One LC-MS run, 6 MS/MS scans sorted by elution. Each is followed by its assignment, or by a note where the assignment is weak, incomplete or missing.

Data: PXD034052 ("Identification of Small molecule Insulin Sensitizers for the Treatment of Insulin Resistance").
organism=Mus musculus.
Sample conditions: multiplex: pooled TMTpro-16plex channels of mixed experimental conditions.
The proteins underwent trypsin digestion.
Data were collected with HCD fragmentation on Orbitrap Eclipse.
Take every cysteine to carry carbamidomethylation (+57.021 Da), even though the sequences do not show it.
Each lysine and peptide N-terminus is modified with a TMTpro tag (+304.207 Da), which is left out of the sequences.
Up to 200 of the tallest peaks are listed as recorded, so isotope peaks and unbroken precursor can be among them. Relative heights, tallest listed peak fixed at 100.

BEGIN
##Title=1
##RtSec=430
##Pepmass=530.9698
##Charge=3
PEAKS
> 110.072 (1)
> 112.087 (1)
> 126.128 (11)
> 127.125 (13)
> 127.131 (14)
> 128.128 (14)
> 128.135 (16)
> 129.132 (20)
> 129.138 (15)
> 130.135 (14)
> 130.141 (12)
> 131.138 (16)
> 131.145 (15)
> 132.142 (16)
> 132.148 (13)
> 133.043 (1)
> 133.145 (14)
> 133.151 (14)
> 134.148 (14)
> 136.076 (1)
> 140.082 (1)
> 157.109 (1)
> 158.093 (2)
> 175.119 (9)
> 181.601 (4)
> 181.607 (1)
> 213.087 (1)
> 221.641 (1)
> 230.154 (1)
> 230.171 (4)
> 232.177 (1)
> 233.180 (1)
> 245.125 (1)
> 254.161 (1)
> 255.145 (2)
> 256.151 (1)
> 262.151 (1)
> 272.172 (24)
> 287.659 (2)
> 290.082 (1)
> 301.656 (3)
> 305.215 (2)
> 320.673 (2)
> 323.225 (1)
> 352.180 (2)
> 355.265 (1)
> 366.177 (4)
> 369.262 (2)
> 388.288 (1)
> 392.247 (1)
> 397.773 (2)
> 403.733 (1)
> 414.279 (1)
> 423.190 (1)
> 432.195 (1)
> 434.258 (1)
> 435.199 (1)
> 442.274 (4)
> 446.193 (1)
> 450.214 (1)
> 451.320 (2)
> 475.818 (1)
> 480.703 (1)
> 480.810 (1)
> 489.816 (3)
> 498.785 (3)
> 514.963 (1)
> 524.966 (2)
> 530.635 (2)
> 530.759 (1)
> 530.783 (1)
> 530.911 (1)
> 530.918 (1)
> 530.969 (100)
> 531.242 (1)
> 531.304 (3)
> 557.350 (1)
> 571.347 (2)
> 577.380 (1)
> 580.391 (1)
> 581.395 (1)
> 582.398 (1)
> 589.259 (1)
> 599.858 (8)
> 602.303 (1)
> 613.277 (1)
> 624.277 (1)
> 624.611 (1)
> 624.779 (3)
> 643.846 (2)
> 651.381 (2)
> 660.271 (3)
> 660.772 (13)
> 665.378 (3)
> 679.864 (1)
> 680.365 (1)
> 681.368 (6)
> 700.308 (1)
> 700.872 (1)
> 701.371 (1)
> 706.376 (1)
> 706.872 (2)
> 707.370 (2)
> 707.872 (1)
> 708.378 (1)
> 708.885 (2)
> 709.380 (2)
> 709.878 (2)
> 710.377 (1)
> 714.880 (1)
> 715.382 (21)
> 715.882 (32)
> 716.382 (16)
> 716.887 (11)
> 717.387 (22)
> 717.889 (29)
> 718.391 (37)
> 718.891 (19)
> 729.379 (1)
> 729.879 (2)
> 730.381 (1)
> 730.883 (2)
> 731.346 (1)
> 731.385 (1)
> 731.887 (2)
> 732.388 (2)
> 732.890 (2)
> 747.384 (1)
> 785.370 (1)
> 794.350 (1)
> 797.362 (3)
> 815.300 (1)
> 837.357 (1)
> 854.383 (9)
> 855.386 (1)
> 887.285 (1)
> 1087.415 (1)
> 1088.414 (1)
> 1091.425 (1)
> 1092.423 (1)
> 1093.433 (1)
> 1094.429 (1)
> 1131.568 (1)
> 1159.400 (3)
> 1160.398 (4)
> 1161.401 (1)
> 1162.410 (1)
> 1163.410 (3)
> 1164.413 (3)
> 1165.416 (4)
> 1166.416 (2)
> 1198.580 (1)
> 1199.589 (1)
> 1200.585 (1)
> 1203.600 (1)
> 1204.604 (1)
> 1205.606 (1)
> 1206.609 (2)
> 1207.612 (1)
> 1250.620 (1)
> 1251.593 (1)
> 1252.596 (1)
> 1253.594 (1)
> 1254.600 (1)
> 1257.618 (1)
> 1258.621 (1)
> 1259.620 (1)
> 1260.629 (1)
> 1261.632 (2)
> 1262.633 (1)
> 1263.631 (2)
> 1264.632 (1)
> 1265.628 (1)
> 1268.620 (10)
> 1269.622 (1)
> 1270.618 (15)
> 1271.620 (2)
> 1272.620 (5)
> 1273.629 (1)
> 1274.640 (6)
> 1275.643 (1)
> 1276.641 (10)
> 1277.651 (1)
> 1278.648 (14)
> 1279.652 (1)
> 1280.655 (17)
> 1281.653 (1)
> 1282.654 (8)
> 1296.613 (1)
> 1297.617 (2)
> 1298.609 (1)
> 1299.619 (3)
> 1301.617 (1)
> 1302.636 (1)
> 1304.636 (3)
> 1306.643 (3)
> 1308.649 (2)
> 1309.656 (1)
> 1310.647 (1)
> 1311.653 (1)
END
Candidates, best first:
1. KGPSYGMSR (confidence 90%)
Modified residues: only the fixed ones | Protein: Transgelin (Tagln, P37804) | Location: 4-12
Marked peaks: 112.087: immonium R-NH3; 126.128: tag reporter; 127.125: tag reporter; 127.131: tag reporter; 128.128: tag reporter; 128.135: tag reporter; 129.132: tag reporter; 129.138: tag reporter; 130.135: tag reporter; 130.141: tag reporter; 131.138: tag reporter; 131.145: tag reporter; 132.142: tag reporter; 132.148: tag reporter; 133.145: tag reporter; 133.151: tag reporter; 134.148: tag reporter; 136.076: immonium Y; 157.109: y1-H2O; 158.093: y1-NH3; 175.119: y1; 245.125: y2-NH3; 262.151: y2; 305.215: intact tag; 369.262: b1 2+; 397.773: b2 2+; 450.214: y4; 480.810: b4-H2O 2+; 489.816: b4 2+; 524.966: prec-H2O 3+; 530.969: prec 3+; 531.304: prec 3+ isotope; 571.347: b5 2+; 599.858: b6 2+; 613.277: y5; 665.378: b7 2+; 700.308: y6; 797.362: y7; 837.357: y8-NH3; 854.383: y8; 855.386: y8 isotope

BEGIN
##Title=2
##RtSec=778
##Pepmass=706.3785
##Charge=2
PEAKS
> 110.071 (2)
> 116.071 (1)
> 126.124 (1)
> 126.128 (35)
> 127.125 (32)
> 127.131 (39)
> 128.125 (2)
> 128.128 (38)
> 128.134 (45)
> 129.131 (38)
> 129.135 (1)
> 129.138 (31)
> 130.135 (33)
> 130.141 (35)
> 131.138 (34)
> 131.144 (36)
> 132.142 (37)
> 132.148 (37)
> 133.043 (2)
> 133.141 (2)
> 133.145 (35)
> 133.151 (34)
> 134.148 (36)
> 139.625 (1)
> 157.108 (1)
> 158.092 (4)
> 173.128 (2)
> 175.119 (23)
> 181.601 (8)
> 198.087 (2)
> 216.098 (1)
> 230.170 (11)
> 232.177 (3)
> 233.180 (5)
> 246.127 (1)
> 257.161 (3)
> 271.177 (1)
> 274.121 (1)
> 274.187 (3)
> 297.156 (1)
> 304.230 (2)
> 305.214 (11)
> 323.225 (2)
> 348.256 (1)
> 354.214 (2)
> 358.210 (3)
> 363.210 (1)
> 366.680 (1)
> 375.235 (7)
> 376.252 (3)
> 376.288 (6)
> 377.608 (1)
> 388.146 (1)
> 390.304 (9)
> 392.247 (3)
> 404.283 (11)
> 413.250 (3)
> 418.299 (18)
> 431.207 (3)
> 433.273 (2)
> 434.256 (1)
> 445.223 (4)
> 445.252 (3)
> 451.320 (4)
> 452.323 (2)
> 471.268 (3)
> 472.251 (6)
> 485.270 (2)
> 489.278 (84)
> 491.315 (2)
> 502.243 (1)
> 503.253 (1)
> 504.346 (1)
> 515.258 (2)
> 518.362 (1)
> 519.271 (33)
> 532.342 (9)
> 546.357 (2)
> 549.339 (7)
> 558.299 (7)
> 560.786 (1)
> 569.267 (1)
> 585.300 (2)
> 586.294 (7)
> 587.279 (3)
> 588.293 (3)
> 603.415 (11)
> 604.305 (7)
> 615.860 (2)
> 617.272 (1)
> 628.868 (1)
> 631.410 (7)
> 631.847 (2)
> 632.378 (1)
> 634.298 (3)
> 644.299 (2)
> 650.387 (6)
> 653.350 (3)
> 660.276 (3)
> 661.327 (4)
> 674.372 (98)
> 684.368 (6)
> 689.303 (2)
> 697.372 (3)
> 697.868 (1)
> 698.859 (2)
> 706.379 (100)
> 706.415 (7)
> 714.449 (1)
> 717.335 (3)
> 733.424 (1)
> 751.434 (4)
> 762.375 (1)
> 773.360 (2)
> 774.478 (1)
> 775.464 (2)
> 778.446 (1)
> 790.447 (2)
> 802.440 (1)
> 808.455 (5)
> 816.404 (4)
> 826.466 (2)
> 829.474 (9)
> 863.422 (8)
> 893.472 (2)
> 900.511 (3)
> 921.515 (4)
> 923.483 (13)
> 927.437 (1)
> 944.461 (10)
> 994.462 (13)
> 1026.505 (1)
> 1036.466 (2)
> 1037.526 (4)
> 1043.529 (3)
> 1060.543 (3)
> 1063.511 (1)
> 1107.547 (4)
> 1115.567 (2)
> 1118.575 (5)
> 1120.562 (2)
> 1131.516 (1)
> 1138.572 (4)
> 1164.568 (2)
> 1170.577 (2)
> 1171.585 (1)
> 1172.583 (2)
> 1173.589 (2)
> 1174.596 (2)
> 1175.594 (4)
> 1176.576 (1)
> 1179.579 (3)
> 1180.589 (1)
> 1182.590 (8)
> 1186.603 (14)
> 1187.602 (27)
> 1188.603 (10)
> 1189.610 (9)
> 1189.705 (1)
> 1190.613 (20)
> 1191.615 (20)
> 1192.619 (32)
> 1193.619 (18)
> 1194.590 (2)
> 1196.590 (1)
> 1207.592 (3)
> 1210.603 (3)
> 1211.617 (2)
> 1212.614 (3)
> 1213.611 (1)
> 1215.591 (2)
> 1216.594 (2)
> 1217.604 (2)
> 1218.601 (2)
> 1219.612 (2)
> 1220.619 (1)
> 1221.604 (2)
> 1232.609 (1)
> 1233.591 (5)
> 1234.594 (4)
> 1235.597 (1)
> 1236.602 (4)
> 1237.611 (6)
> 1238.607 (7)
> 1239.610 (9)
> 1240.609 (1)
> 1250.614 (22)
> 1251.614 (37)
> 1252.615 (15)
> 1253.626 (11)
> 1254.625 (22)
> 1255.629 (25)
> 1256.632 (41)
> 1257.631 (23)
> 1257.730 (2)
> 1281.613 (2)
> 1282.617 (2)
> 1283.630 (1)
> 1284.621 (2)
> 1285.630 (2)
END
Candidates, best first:
1. LMTTGN[+0.9840]NTVR (confidence 99%)
Modified residues: deamidation on N6 | Protein: Ubiquitin-conjugating enzyme E2 Z (Ube2z, Q3UE37) | Location: 169-178
Marked peaks: 126.124: tag reporter; 126.128: tag reporter; 127.125: tag reporter; 127.131: tag reporter; 128.125: tag reporter; 128.128: tag reporter; 128.134: tag reporter; 129.131: tag reporter; 129.135: tag reporter; 129.138: tag reporter; 130.135: tag reporter; 130.141: tag reporter; 131.138: tag reporter; 131.144: tag reporter; 132.142: tag reporter; 132.148: tag reporter; 133.141: tag reporter; 133.145: tag reporter; 133.151: tag reporter; 134.148: tag reporter; 157.108: y1-H2O; 158.092: y1-NH3; 175.119: y1; 257.161: y2-NH3; 274.187: y2; 305.214: intact tag; 358.210: y3-NH3; 375.235: y3; 388.146: int(TGN[+0.9840]N); 390.304: a1; 418.299: b1; 471.268: y4-H2O; 472.251: y4-NH3; 489.278: y4; 549.339: b2; 586.294: y5-H2O; 587.279: y5-NH3; 604.305: y5; 632.378: b3-H2O; 644.299: y6-NH3; 650.387: b3; 661.327: y6; 697.372: prec-H2O 2+; 697.868: prec-H2O 2+ isotope; 706.379: prec 2+; 733.424: b4-H2O; 751.434: b4; 762.375: y7; 790.447: b5-H2O; 808.455: b5; 863.422: y8; 923.483: b6; 994.462: y9; 1037.526: b7; 1120.562: b8-H2O; 1138.572: b8

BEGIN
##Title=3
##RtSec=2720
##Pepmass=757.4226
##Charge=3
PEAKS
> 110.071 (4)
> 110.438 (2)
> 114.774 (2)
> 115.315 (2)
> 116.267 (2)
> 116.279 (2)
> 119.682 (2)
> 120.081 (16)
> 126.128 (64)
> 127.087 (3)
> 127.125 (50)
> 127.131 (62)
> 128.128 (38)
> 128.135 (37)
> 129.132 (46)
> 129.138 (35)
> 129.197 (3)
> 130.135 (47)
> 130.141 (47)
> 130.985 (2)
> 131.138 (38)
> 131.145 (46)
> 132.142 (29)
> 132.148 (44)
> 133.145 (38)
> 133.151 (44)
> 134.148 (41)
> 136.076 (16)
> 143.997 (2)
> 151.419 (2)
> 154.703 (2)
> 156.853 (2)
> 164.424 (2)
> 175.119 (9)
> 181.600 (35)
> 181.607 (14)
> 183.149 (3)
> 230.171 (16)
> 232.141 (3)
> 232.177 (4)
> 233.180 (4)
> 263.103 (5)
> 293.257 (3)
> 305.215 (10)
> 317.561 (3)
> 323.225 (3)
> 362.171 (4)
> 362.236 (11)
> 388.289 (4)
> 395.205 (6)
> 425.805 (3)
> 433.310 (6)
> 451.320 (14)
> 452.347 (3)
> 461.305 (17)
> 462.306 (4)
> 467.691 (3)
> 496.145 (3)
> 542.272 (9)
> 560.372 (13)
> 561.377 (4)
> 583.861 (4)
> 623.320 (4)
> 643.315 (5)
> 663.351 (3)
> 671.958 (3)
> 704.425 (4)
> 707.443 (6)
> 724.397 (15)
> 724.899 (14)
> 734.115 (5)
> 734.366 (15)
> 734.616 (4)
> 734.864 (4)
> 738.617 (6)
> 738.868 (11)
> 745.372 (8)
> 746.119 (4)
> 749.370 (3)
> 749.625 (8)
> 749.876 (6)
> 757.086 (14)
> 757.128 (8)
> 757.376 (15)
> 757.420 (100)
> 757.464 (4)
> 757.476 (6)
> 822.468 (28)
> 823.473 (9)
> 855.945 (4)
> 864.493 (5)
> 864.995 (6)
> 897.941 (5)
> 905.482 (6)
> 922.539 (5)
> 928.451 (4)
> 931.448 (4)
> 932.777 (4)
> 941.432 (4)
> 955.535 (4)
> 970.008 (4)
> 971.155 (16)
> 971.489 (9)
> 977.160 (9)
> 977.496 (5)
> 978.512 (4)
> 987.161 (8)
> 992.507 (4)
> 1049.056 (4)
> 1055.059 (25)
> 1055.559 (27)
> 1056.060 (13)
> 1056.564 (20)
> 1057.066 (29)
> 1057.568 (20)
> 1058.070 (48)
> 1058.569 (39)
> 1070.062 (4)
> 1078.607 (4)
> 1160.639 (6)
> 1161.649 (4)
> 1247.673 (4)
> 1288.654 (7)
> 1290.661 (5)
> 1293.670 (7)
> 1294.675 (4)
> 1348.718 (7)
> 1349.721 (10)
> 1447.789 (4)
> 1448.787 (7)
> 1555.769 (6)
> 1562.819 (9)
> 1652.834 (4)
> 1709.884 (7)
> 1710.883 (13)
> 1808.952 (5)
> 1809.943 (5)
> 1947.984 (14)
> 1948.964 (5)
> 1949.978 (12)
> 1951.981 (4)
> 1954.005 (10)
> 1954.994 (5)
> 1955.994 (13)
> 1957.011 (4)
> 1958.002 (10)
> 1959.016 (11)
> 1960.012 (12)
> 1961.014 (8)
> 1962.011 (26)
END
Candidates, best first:
1. GVVFDVTSGKEFYGR via the M+1 peak (confidence 99%)
Modified residues: only the fixed ones | Protein: Neudesin (Nenf, Q9CQ45) | Location: 69-83
Marked peaks: 120.081: immonium F; 126.128: tag reporter; 127.125: tag reporter; 127.131: tag reporter; 128.128: tag reporter; 128.135: tag reporter; 129.132: tag reporter; 129.138: tag reporter; 130.135: tag reporter; 130.141: tag reporter; 131.138: tag reporter; 131.145: tag reporter; 132.142: tag reporter; 132.148: tag reporter; 133.145: tag reporter; 133.151: tag reporter; 134.148: tag reporter; 136.076: immonium Y; 175.119: y1; 232.141: y2; 305.215: intact tag; 362.171: int(VFD); 362.236: b1; 395.205: y3; 433.310: a2; 461.305: b2; 462.306: b2 isotope; 542.272: y4; 560.372: b3; 561.377: b3 isotope; 707.443: b4; 724.397: y10 2+; 724.899: y10 2+ isotope; 757.086: prec 3+; 757.420: prec 3+ isotope; 822.468: b5; 823.473: b5 isotope; 864.493: b11 2+; 864.995: b11 2+ isotope; 1160.639: y7; 1161.649: y7 isotope; 1247.673: y8; 1348.718: y9; 1349.721: y9 isotope; 1447.789: y10; 1448.787: y10 isotope; 1562.819: y11; 1709.884: y12; 1710.883: y12 isotope; 1808.952: y13; 1809.943: y13 isotope

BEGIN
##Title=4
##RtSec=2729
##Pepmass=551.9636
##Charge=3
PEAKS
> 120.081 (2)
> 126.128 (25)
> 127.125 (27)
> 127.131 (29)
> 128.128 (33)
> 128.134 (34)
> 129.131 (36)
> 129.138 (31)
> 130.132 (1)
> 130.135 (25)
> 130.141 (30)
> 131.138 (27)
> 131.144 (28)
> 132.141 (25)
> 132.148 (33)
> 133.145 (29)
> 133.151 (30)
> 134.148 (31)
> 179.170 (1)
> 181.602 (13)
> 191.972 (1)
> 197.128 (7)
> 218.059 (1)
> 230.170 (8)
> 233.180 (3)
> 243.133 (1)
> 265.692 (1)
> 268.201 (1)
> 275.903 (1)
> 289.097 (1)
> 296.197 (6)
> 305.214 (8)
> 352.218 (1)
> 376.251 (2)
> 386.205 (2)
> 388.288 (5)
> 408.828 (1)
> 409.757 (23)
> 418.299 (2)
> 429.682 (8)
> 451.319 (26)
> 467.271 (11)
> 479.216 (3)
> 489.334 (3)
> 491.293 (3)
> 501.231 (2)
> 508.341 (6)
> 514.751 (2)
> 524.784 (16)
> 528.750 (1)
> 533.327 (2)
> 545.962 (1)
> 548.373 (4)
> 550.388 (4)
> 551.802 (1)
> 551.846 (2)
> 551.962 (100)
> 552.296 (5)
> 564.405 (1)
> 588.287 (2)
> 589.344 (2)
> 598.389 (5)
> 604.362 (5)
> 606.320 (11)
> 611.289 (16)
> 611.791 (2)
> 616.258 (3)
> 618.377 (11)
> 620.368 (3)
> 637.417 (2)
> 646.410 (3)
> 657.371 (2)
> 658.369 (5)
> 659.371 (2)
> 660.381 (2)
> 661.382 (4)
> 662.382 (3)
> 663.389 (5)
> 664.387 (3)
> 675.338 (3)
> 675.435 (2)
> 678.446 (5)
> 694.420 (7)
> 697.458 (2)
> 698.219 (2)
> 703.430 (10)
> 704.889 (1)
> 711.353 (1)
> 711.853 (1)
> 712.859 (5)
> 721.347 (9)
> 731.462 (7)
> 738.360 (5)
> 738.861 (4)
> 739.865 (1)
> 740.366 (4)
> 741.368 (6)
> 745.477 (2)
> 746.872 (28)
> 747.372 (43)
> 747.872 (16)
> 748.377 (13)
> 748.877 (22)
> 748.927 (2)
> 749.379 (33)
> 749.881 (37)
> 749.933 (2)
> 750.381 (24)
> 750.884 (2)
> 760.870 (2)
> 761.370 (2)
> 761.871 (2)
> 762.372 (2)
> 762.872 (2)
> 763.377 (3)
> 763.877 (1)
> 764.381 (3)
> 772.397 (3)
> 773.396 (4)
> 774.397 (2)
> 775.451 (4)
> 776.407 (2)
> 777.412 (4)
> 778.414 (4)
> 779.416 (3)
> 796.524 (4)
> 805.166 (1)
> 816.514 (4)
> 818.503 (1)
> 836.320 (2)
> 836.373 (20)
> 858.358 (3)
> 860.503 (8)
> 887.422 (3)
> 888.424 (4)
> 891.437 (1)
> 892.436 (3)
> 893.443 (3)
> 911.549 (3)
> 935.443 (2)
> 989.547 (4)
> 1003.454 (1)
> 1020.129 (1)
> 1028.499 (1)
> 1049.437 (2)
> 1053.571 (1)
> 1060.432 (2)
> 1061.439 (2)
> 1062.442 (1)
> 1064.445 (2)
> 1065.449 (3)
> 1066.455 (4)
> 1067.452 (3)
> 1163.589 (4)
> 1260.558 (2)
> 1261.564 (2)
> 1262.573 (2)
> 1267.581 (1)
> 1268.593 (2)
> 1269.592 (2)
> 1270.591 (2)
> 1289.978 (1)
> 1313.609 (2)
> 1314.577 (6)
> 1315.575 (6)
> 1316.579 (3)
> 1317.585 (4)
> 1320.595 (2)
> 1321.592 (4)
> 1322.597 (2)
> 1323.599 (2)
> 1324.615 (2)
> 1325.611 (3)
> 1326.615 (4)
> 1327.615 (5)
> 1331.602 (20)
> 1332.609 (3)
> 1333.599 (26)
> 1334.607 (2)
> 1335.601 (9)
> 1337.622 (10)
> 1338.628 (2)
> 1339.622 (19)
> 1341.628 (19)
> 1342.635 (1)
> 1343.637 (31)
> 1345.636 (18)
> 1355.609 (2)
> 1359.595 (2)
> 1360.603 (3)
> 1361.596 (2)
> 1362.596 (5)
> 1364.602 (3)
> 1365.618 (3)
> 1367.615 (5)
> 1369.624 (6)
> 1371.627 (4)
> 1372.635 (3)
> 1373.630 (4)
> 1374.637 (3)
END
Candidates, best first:
1. WDDDVVFK, carrying a sodium ion in place of a proton (+21.982 Da) at an undetermined site (confidence 40%)
Marked peaks: 120.081: immonium F; 126.128: tag reporter; 127.125: tag reporter; 127.131: tag reporter; 128.128: tag reporter; 128.134: tag reporter; 129.131: tag reporter; 129.138: tag reporter; 130.132: tag reporter; 130.135: tag reporter; 130.141: tag reporter; 131.138: tag reporter; 131.144: tag reporter; 132.141: tag reporter; 132.148: tag reporter; 133.145: tag reporter; 133.151: tag reporter; 134.148: tag reporter; 305.214: intact tag; 451.319: y1; 467.271: y5 2+; 491.293: b1; 524.784: y6 2+; 545.962: prec-H2O 3+; 551.962: prec 3+; 552.296: prec 3+ isotope; 598.389: y2; 606.320: b2; 697.458: y3; 721.347: b3; 796.524: y4; 858.358: b4; 1163.589: y7

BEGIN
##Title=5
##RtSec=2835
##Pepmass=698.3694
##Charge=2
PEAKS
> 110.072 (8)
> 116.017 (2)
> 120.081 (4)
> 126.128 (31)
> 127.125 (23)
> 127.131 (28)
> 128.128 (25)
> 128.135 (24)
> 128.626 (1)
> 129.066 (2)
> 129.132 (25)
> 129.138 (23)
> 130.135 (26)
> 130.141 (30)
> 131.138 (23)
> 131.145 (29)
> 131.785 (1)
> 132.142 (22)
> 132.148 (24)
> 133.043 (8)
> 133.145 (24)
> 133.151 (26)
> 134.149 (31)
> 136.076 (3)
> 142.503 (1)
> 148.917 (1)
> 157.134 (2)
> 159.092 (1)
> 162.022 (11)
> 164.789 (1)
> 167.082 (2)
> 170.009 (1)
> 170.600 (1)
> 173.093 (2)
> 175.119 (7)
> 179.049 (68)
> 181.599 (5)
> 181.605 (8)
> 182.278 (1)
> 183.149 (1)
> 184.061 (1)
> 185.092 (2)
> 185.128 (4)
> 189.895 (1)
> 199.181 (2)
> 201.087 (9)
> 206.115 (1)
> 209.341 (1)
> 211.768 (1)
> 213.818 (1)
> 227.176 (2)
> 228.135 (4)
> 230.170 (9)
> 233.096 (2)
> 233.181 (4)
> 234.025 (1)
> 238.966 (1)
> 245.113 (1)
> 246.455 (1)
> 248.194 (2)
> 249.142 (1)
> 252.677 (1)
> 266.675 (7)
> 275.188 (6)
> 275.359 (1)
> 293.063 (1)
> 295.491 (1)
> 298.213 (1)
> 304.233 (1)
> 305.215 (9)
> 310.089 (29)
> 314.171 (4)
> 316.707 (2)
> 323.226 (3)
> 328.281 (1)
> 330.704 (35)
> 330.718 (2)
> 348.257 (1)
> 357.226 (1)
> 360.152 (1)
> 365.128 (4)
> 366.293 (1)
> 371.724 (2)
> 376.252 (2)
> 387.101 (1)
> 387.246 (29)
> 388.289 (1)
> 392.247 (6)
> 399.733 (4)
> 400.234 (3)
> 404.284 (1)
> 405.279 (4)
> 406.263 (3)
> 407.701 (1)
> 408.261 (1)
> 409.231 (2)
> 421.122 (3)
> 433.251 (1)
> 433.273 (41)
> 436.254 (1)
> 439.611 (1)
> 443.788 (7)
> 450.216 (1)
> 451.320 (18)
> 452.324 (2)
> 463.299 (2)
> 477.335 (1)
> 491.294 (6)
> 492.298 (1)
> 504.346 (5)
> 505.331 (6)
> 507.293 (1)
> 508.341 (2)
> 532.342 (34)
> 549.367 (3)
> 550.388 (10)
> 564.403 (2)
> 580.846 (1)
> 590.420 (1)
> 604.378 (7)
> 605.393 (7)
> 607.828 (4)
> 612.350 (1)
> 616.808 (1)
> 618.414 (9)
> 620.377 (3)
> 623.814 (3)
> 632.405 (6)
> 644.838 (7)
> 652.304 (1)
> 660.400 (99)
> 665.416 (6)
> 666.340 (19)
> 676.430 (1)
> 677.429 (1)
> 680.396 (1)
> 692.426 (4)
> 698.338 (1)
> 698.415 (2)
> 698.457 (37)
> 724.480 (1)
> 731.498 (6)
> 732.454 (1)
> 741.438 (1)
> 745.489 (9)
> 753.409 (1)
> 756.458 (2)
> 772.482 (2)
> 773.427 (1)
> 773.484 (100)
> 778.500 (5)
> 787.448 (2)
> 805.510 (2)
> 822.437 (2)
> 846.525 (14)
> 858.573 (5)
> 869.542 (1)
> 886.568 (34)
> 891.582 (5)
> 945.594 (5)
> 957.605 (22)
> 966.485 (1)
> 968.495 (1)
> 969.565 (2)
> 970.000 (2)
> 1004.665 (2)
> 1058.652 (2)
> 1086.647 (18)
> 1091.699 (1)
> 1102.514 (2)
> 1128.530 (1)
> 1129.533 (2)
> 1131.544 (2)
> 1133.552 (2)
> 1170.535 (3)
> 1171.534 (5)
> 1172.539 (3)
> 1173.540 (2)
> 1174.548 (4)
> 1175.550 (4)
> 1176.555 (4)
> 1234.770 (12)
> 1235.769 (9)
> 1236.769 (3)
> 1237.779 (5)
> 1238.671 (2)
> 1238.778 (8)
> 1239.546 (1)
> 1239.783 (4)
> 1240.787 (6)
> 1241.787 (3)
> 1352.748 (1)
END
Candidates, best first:
1. QVQLLAEMC (confidence 99%)
Modified residues: only the fixed ones | Protein: Isopentenyl-diphosphate Delta-isomerase 1 (Idi1, P58044) | Location: 13-21
Marked peaks: 126.128: tag reporter; 127.125: tag reporter; 127.131: tag reporter; 128.128: tag reporter; 128.135: tag reporter; 129.132: tag reporter; 129.138: tag reporter; 130.135: tag reporter; 130.141: tag reporter; 131.138: tag reporter; 131.145: tag reporter; 132.142: tag reporter; 132.148: tag reporter; 133.043: immonium C(cam); 133.145: tag reporter; 133.151: tag reporter; 134.149: tag reporter; 157.134: int(LA-CO); 173.093: int(AE-CO); 179.049: y1; 185.128: int(LA); 199.181: int(LL-CO); 201.087: int(AE); 227.176: int(LL); 228.135: int(VQ); 298.213: int(LLA); 305.215: intact tag; 310.089: y2; 314.171: int(LAE); 405.279: a1; 421.122: y3-H2O; 433.273: b1; 504.346: a2; 532.342: b2; 632.405: a3; 660.400: b3; 745.489: a4; 756.458: b4-NH3; 773.484: b4; 858.573: a5; 869.542: b5-NH3; 886.568: b5; 957.605: b6; 1058.652: a7; 1086.647: b7

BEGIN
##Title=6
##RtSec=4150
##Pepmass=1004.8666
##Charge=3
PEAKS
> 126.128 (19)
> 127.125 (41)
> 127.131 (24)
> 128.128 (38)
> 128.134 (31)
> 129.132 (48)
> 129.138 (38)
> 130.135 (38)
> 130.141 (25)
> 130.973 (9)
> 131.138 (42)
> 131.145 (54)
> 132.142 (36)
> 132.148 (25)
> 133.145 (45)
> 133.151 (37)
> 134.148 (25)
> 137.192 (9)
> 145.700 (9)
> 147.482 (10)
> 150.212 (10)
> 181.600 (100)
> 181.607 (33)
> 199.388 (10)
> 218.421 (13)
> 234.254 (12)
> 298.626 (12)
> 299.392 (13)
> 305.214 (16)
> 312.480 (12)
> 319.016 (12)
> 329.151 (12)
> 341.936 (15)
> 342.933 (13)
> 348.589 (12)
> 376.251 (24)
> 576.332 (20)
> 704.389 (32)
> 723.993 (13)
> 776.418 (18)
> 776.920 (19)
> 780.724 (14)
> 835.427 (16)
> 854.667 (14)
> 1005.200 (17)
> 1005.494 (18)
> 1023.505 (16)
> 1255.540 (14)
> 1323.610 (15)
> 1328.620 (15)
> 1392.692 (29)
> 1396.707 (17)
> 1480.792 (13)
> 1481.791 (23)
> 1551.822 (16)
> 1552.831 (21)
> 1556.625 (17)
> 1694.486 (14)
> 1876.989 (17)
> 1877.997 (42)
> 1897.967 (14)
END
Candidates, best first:
1. AAEQMSTLPIDAPSPLENLEQK with a sodium ion in place of a proton (+21.982 Da); the site is not settled (confidence 40%)
Marked peaks: 126.128: tag reporter; 127.125: tag reporter; 127.131: tag reporter; 128.128: tag reporter; 128.134: tag reporter; 129.132: tag reporter; 129.138: tag reporter; 130.135: tag reporter; 130.141: tag reporter; 131.138: tag reporter; 131.145: tag reporter; 132.142: tag reporter; 132.148: tag reporter; 133.145: tag reporter; 133.151: tag reporter; 134.148: tag reporter; 305.214: intact tag; 376.251: b1; 576.332: b3; 704.389: b4; 776.418: y11 2+; 776.920: y11 2+ isotope; 835.427: b5; 1023.505: b7; 1480.792: y10; 1481.791: y10 isotope; 1551.822: y11; 1552.831: y11 isotope; 1876.989: y14